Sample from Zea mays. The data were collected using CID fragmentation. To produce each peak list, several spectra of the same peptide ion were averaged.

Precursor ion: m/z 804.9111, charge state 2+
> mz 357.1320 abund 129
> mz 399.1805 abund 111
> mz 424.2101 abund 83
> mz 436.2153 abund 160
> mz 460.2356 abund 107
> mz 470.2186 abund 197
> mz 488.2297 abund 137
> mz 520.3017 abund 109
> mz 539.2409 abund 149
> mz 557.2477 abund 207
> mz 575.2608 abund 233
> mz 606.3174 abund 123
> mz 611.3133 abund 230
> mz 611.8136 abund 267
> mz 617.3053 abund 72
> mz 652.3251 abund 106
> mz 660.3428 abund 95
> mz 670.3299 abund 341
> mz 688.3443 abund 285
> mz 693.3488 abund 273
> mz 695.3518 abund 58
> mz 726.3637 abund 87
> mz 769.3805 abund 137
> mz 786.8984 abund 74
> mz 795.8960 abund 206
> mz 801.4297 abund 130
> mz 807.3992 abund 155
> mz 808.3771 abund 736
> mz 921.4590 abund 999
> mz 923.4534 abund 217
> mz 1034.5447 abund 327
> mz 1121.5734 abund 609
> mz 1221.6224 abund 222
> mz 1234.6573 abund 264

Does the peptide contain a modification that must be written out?
Yes, the peptide has deamidation on N3.

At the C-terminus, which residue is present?
It is lysine (K).

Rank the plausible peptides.
ASN(deam)TLSIIDSGIGMTK
Chance of being right: 99%
Other contenders: none

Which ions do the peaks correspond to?
436.22 → y(4)
606.32 → y(6)
693.35 → y(7)
808.38 → y(8)
921.46 → y(9)
1034.54 → y(10)
1121.57 → y(11)
1234.66 → y(12)
769.38 → y(15)^2
488.23 → b(5)
575.26 → b(6)
688.34 → b(7)
801.43 → b(8)
357.13 → b(4)-18
470.22 → b(5)-18
557.25 → b(6)-18
670.33 → b(7)-18
460.24 → a(5)
660.34 → a(7)
795.90 → precursor-18^2

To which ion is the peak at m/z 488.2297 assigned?
The identity of the m/z 488.2297 peak is b(5): the first 5 residues (ASNTL), charge 1+.